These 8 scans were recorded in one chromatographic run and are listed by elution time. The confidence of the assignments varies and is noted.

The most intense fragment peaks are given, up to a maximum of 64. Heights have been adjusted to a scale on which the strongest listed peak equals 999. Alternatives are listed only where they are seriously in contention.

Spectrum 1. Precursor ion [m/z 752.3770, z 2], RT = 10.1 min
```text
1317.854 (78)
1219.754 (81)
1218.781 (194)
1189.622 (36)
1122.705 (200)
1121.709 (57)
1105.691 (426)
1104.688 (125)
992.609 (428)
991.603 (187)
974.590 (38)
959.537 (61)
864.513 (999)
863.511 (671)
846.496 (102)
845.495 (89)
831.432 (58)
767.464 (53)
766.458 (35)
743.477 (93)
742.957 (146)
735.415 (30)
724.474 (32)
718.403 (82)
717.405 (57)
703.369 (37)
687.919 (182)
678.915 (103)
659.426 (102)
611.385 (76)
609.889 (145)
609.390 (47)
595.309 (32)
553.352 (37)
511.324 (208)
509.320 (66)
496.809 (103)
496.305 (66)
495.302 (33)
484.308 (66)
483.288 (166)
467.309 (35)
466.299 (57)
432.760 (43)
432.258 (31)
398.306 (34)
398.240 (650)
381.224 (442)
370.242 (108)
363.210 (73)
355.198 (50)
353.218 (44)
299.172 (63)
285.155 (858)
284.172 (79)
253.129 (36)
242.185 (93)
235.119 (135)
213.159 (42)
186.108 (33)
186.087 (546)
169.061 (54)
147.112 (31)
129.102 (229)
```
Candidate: NAETEKQALQSER
Match probability: 90%
Matched intensity: 9% | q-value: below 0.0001 | Protein's organism: Akkermansia muciniphila
Peak labels: b2 = 186.09; y8 = 959.54; y7 = 831.43; b2-NH3 = 169.06; y6 = 703.37; y10 = 1189.62; y10^2+ = 595.31
Likely also present: GQVIIKPGTVKPHK, 2+, precursor 751.46. Ions: y1 = 147.11; y2 = 284.17; b3 = 285.16; y3 = 381.22; b4 = 398.24; y4 = 509.32; b5 = 511.32; y7 = 766.46; y8 = 863.51; y9 = 991.60; y10 = 1104.69; b11 = 1121.71

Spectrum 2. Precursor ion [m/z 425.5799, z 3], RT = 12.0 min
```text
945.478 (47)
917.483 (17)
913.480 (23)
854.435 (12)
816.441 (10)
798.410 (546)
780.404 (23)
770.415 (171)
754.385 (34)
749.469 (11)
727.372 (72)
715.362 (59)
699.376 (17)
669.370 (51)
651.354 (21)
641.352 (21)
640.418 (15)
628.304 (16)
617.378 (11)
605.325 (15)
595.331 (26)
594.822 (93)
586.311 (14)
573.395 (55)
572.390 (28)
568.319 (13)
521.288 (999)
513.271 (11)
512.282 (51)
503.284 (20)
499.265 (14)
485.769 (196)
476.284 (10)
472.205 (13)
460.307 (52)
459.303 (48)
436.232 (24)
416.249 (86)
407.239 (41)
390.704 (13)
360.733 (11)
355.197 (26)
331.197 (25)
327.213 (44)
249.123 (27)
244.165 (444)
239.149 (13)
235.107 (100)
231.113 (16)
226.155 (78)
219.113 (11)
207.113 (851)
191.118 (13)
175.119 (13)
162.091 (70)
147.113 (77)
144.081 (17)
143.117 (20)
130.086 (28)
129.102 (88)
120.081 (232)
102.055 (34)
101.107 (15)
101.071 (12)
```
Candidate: VHVAPLQQAPSK
Match probability: 75%
Not ruled out: VHVAPLQQASPK, probability 10%
Two adjacent residues could be the other way round.
Peak labels for the first candidate: y1-H2O = 129.10; y1 = 147.11; y5-H2O = 512.28; b4 = 407.24; y1-NH3 = 130.09; y3 = 331.20; imm(K) = 101.11; imm(Q) = 101.07; y5-NH3 = 513.27; b6 = 617.38

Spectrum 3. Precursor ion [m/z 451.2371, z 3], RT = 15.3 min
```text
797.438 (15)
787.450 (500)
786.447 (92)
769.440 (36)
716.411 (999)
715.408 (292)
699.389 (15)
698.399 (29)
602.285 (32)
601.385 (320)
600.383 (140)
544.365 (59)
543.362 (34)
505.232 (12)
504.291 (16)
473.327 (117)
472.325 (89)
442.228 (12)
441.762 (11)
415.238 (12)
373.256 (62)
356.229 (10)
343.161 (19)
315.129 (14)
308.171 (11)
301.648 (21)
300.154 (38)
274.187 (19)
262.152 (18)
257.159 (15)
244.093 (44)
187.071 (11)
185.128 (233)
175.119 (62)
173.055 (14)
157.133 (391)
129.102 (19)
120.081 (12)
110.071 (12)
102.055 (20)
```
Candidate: GHLLTVEPQDSR
Match probability: 90%
Matched intensity: 6% | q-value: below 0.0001 | Protein's organism: Akkermansia muciniphila
Peak labels: y1 = 175.12; y5 = 602.29; y5^2+ = 301.65; imm(E) = 102.06; y2 = 262.15; b5-H2O = 504.29; imm(H) = 110.07; b8-H2O^2+ = 415.24; y4 = 505.23; b3 = 308.17

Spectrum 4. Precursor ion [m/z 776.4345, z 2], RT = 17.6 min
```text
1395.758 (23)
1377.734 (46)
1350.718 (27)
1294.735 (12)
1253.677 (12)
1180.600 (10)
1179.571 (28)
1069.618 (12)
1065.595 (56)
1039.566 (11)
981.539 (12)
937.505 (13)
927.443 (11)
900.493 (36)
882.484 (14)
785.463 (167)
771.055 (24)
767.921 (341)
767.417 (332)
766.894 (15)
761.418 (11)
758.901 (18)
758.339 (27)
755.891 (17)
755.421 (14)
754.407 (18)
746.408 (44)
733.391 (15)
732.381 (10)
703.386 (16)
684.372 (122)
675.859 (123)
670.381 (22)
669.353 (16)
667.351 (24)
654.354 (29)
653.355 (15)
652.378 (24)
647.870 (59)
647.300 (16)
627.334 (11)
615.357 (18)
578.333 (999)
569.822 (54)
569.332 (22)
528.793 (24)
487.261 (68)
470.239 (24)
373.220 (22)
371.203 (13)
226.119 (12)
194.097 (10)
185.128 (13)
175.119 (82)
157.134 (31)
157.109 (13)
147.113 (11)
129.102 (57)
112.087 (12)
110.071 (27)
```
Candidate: ALPDVRDGLKPSQR
Match probability: 99%
Matched intensity: 70% | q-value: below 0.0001 | Protein's organism: Akkermansia muciniphila
Peak labels: y10^2+ = 578.33; precursor-NH3^2+ = 767.92; y7 = 785.46; y12-NH3^2+ = 675.86; y12^2+ = 684.37; y1 = 175.12; y4 = 487.26; b10 = 1065.60; y10-NH3^2+ = 569.82; b13 = 1377.73; y8 = 900.49; a2 = 157.13; y12-NH3 = 1350.72; b6 = 652.38; y9^2+ = 528.79; y4-NH3 = 470.24; y10-H2O^2+ = 569.33; y5 = 615.36; y8-H2O = 882.48; int DVR = 371.20; b2 = 185.13; b9 = 937.51; y1-H2O = 157.11; imm(R-NH3) = 112.09; y9-NH3 = 1039.57; y11-NH3^2+ = 627.33

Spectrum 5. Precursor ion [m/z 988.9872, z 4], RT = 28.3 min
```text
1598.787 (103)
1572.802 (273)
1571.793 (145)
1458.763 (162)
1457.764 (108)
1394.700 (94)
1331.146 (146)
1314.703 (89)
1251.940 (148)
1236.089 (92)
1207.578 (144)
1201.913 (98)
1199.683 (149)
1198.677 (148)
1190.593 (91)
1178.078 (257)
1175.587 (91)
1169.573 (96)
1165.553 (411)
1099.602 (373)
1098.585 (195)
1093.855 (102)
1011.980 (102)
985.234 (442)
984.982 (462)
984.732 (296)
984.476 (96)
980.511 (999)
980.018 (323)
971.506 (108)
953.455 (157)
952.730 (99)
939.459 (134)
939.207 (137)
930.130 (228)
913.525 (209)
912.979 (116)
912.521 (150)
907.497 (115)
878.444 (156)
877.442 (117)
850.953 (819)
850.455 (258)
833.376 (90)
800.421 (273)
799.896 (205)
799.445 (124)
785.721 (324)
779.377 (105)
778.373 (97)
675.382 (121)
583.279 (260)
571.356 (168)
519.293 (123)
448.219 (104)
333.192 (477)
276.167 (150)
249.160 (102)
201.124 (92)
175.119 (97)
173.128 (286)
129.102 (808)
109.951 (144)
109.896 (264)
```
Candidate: SLNGQWKFHWAKDPQSRPADFYKPDYDVKDWK
Match probability: 90%
Matched intensity: 39% | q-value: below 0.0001 | Protein's organism: Akkermansia muciniphila
Peak labels: y1-H2O = 129.10; y2 = 333.19; precursor-NH3^4+ isotope = 984.98; precursor-NH3^4+ 2nd isotope = 985.23; y9 = 1165.55; y19^3+ = 785.72; precursor-NH3^4+ = 984.73; a2 = 173.13; y9^2+ = 583.28; y19^2+ = 1178.08; b23^3+ = 930.13; b13^2+ = 799.90; b30^3+ = 1207.58; y5 = 675.38; y3 = 448.22; b13 = 1598.79; precursor-H2O^4+ = 984.48; b23^2+ = 1394.70; b2 = 201.12; b20^2+ = 1175.59
Likely also present: YLKNGSDVWLNNPVVTR, 2+, precursor 988.02. Ions: y1 = 175.12; y2 = 276.17; b4 = 519.29; y5 = 571.36; b7 = 778.37; y7 = 799.45; b8 = 877.44; y8 = 912.52

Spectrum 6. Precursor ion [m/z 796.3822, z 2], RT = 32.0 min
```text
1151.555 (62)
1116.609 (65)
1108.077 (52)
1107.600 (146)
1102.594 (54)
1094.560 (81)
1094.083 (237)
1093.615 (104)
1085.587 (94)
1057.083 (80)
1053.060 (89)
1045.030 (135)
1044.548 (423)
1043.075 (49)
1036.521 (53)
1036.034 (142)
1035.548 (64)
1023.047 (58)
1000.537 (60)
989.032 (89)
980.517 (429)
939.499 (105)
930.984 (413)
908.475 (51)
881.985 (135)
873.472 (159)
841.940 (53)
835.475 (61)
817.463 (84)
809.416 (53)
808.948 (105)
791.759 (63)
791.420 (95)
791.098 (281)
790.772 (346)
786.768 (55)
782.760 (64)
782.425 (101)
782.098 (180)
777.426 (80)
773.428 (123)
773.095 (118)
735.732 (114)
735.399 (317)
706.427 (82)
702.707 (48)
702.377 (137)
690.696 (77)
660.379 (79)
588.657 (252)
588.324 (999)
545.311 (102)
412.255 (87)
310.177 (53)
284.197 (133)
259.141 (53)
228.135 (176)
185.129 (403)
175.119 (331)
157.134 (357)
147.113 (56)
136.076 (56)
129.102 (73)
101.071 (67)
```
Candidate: RGYIDGFVQDMYK
Match probability: 90%
Matched intensity: 5% | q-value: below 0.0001 | Protein's organism: Akkermansia muciniphila
Peak labels: y1-H2O = 129.10; imm(Q) = 101.07; b10 = 1151.56; imm(Y) = 136.08; y1 = 147.11; b9 = 1036.52; y2 = 310.18; b8 = 908.48
Likely also present: ALVQVDEASRSQLREFGLLTR, 3+, precursor 796.77. Ions: y1 = 175.12; b2 = 185.13; b3 = 284.20; b4 = 412.26; y6 = 706.43; y7 = 835.48

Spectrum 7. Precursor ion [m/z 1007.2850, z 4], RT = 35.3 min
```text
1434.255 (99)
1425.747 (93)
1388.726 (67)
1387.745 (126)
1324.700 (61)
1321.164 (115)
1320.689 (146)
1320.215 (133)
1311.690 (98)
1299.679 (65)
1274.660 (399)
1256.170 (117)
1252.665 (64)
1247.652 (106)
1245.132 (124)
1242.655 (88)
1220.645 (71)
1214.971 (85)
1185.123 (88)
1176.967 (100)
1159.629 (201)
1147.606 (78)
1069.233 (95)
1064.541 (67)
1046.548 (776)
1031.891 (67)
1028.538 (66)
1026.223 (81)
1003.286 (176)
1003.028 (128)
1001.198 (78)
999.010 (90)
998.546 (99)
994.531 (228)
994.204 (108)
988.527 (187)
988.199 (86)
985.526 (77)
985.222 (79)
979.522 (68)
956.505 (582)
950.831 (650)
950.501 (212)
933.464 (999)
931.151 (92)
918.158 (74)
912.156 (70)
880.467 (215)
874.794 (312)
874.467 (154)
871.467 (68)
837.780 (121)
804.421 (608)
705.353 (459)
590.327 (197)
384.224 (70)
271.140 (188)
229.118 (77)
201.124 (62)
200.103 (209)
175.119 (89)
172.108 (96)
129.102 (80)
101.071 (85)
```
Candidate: QAAIDSGKEPIIGVNKYRLEQEAQIDILEVDNTTVR
Match probability: 90%
Matched intensity: 66% | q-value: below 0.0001 | Protein's organism: Akkermansia muciniphila
Peak labels: y8 = 933.46; y9 = 1046.55; y7 = 804.42; b26^3+ = 956.51; y6 = 705.35; y11 = 1274.66; b27^3+ isotope = 994.53; b24^3+ = 880.47; b2 = 200.10; y10 = 1159.63; y5 = 590.33; b3 = 271.14; precursor-NH3^4+ isotope = 1003.29; precursor-NH3^4+ = 1003.03; y12 = 1387.75; b23^3+ = 837.78; b23^2+ = 1256.17; b27^3+ = 994.20; b23-NH3^2+ = 1247.65; b26^2+ = 1434.26; b24-NH3^2+ = 1311.69; a2 = 172.11; b26-NH3^2+ = 1425.75; y1 = 175.12; a1 = 101.07; y32^3+ = 1214.97; int ID = 229.12; b25^3+ = 918.16; b22^2+ = 1220.65; b4 = 384.22; b28^3+ = 1031.89; y9-H2O = 1028.54; y33^3+ = 1252.67; int TV = 201.12

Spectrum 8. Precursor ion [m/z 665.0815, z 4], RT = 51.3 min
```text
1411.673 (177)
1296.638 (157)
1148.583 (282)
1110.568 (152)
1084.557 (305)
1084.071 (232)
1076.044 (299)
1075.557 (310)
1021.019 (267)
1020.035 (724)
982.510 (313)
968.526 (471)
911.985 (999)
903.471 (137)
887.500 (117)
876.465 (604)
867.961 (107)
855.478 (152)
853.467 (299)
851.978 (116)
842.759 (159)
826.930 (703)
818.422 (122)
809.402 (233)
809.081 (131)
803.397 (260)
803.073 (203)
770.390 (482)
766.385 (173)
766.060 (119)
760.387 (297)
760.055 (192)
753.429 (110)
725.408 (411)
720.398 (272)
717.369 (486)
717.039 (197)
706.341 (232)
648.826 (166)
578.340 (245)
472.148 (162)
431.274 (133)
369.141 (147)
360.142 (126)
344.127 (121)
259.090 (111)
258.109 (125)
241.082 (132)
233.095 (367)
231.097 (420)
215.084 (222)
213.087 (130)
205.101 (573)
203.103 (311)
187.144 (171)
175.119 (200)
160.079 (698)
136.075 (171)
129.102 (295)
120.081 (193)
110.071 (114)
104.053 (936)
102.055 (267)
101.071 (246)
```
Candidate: MTEEQCLAVLKDWQEQFFQKR
Match probability: 90%
Matched intensity: 69% | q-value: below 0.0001 | Protein's organism: Akkermansia muciniphila
Peak labels: y14^2+ = 911.99; imm(M) = 104.05; y16^2+ = 1020.04; y12^2+ = 826.93; y13^2+ = 876.47; a2 = 205.10; y11^2+ = 770.39; y15^2+ = 968.53; int TE = 231.10; y5 = 725.41; b2 = 233.10; y7 = 982.51; int TE-CO = 203.10; y17-NH3^2+ = 1075.56; y6 = 853.47; y18^2+ = 1148.58; imm(E) = 102.06; imm(Q) = 101.07; y4 = 578.34; y10^2+ = 706.34; y17^2+ = 1084.07; b2-H2O = 215.08; y1 = 175.12; imm(F) = 120.08; y10 = 1411.67; y9^2+ = 648.83; y20^3+ = 842.76; y9 = 1296.64; y8 = 1110.57; y14-NH3^2+ = 903.47; y3 = 431.27; int EE-H2O = 241.08; int TE-H2O = 213.09; int TEE = 360.14; int EQ = 258.11; y12-NH3^2+ = 818.42; b3-H2O = 344.13; y18^3+ = 766.06; int EE = 259.09; y13-NH3^2+ = 867.96

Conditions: Sample from Akkermansia muciniphila ATCC BAA-835. Experimental condition: strain: MucT (ATCC BAA-835); material: cells; medium: basal medium; treatment: vehicle control; time: 21 h. The digesting enzyme was trypsin. The spectra come from Orbitrap Exploris 480, and fragmentation was by HCD.